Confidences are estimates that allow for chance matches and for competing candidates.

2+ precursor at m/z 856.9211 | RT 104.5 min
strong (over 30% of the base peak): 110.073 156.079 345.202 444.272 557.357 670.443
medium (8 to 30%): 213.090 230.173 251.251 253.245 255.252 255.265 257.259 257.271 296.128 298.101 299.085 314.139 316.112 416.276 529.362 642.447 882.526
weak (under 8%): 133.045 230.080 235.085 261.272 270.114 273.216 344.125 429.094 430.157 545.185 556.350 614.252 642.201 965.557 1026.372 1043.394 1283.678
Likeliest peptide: [+229.1629]-DVLLPDTANDNC[+57.0215]H, probability 90%
Elemental formula: C68[13C]4H114N19[15N]O26S; Precursor mass error: +13.9 ppm; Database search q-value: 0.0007; From protein: Indoleamine 2,3-dioxygenase 1 (A0A3Q2CRU4); Location: 405-417; Organism: Cyprinodon variegatus; Order not shown by the fragments: P5-D6, T7-N9
Explained peaks:
ion	m/z
y(1)	156.079
y(2)	316.112
y(3)	430.157
y(4)	545.185
y(9)	1043.394
b(1)	345.202
b(2)	444.272
b(3)	557.357
b(4)	670.443
b(6)	882.526
b(10)	1283.678
y(2)-H2O	298.101
y(5)-NH3	642.201
y(9)-NH3	1026.372
b(7)-H2O	965.557
a(2)	416.276
a(3)	529.362
a(4)	642.447
internal PD	213.090
internal ND	230.080
internal PDT-H2O	296.128
internal PDT	314.139
internal NDN	344.125
internal PDTAND	614.252
immonium H	110.073
immonium C(cam)	133.045
tag ion	230.173

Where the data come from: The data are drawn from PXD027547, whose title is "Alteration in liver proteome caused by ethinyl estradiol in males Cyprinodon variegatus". The material is from Cyprinodon variegatus. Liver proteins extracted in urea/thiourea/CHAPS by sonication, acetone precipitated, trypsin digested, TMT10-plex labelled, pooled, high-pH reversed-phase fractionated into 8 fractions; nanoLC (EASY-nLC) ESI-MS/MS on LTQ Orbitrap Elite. The sample: run type: fraction series; material: liver; sex: male; TMT mix: 5 ethinyl estradiol 100 ng/L pools and 5 solvent control (DMSO) pools; time: 7 days exposure. Cleaved with trypsin. Data acquired on LTQ Orbitrap Elite.